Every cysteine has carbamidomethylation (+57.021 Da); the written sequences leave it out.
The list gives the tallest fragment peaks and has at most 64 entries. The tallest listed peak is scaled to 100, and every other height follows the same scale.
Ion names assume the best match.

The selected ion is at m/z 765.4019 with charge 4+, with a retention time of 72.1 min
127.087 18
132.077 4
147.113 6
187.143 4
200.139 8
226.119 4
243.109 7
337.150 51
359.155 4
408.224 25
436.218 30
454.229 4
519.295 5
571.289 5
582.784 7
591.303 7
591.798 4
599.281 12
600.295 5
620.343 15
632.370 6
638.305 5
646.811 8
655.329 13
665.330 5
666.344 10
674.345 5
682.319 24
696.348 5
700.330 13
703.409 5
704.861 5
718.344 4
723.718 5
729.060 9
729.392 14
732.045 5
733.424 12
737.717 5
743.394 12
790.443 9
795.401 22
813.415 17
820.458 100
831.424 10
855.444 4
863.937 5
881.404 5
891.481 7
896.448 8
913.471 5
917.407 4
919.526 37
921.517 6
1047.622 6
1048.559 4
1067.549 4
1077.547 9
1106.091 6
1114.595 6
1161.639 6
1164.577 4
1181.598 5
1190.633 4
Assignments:
y1+ +K 147.113
y4+ +CLV 519.295
y5+ +T 620.343
y6+ +L 733.424
y7+ +S 820.458
y8+ +V 919.526
y10+ +NQ 1161.639
y19++ 1114.595
y19+++ 743.394
b4+ 454.229
b6+ +YT 718.344
b7+ +L 831.424
b14++ 813.415
b15++ +T 863.937
b3-H2O+ 337.150
b4-H2O+ 436.218
b5-H2O+ 599.281
b6-H2O+ 700.330
int(PQ) 226.119
int(NQ) 243.109
int(PPSRDE) 682.319
First choice: EPQVYTLPPSRDELTK(+43.01)NQVSLTCLVK
Confidence: very low, 35%
Also possible: something else, medium, 65%
Measured neutral mass: 3057.578 Da

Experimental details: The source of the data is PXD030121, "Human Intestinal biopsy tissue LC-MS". Source species: Homo sapiens. Sample details: material: colon biopsy tissue; clinical group: severe ulcerative colitis; treatment: none (no infliximab history). Proteins were digested with trypsin. The instrument in this experiment was Orbitrap Exploris 480; ions were fragmented by HCD.